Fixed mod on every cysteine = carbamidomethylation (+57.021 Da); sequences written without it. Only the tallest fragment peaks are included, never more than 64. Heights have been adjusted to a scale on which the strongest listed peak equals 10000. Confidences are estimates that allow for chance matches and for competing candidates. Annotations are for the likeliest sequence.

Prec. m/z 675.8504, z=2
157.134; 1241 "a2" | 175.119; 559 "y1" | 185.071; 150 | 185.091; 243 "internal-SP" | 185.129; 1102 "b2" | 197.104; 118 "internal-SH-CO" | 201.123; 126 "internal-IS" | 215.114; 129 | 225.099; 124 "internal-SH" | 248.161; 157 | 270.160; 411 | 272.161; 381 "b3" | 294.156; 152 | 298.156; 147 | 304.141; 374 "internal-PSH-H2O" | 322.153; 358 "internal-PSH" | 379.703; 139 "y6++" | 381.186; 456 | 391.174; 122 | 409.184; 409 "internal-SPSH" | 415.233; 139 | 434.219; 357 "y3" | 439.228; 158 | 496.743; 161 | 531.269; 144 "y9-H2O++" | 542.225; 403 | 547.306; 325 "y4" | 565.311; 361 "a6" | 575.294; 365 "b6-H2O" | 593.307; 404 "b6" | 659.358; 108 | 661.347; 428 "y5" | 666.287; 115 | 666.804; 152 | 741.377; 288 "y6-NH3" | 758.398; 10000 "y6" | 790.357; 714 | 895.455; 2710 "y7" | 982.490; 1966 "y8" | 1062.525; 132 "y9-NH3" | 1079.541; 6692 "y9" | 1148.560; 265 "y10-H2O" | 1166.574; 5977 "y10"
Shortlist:
* AISPSHPNIMQR: 0.99
Modified residues: none; Formula: C57H95N19O17S; Calculated mass: 1349.6874 Da; Mass error: -0.9 ppm; Explained intensity: 91%; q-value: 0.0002; From protein: Vacuolar protein sorting-associated protein 26 (LOC113505141, A0A7E5WTK7); Location: 334-345; Protein's organism: Trichoplusia ni; Observed mass: 1349.686 Da

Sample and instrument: Species listed for the study: Spodoptera frugiperda and Trichoplusia ni. The sample: strain: High Five; material: cells; extract: tryptic peptides, high pH reversed-phase prefractionated; method: MaxQuant Andromeda peak list, HCD FTMS. The peptides come from proteins digested with trypsin. Note that fragments of known charge are reported as if singly charged.